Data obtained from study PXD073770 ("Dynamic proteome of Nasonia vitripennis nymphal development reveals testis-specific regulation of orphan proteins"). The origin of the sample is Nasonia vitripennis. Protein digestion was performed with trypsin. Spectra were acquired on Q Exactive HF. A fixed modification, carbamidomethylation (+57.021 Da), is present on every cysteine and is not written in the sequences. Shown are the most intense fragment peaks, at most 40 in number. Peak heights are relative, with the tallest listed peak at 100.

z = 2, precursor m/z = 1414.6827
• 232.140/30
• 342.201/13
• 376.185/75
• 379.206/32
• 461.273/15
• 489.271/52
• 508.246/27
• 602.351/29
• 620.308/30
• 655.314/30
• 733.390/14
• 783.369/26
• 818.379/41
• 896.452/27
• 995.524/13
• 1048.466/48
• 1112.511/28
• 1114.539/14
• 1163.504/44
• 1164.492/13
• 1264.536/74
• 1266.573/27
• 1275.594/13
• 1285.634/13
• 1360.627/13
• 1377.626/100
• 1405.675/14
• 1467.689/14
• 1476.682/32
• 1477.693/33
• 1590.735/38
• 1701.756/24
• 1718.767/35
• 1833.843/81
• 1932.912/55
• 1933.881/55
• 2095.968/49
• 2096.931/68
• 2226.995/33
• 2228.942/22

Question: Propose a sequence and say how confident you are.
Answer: IFDLLMYVDQNVLTDTEYFEFGR - 0.99

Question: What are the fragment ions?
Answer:
ion	m/z
y2	232.140
internal DLL	342.201
b3	376.185
y3	379.206
a4	461.273
b4	489.271
y4	508.246
b5	602.351
y5	655.314
b6	733.390
y6	818.379
b7	896.452
b8	995.524
y8	1048.466
y9	1163.504
y10	1264.536
y21-H2O²⁺	1275.594
y11	1377.626
precursor-H2O²⁺	1405.675
y12	1476.682
y12 iso1	1477.693
y13	1590.735
y14-NH3	1701.756
y14	1718.767
y15	1833.843
y16	1932.912
y17	2095.968
y18	2226.995